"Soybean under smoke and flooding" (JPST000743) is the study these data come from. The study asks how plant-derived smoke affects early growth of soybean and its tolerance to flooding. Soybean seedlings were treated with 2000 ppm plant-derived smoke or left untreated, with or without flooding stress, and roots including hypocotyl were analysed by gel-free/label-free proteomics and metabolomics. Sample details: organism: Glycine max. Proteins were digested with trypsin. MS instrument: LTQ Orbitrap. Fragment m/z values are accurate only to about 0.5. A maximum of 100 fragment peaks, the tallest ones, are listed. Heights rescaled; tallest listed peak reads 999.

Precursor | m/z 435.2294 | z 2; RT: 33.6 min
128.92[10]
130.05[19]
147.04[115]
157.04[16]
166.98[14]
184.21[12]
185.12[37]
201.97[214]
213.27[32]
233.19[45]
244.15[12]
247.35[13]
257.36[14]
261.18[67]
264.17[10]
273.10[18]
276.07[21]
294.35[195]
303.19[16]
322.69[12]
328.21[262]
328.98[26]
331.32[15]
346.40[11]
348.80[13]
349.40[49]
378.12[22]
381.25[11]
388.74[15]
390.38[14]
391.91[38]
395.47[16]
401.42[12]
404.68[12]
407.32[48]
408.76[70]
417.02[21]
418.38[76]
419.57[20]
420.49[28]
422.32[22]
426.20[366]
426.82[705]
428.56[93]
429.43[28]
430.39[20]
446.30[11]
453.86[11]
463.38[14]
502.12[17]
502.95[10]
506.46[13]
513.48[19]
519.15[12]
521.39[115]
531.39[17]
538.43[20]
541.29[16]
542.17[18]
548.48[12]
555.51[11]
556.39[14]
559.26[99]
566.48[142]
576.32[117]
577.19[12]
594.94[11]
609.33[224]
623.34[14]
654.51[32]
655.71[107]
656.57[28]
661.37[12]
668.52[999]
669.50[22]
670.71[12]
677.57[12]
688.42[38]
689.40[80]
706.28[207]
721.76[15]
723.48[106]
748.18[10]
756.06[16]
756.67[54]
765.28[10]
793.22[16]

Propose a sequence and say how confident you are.
SNFNIFK
Probability correct: 99%

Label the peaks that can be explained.
668.52 [y5] | 426.20 [precursor-H2O++] | 201.97 [b2] | 706.28 [b6-NH3] | 294.35 [y2] | 576.32 [b5] | 147.04 [y1] | 521.39 [y4] | 723.48 [b6] | 559.26 [b5-NH3] | 261.18 [y4++] | 349.40 [b3] | 407.32 [y3] | 391.91 [y6++] | 185.12 [b2-NH3] | 669.50 [y5 13C] | 577.19 [b5 13C]

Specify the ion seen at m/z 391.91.
m/z 391.91, ion y6++, the last 6 residues (NFNIFK), charge 2+.

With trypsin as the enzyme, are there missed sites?
It has none.

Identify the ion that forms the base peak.
That peak, m/z 668.52, is y5: the last 5 residues (FNIFK), charge 1+.

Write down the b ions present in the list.
b2, b3, b5 and b6.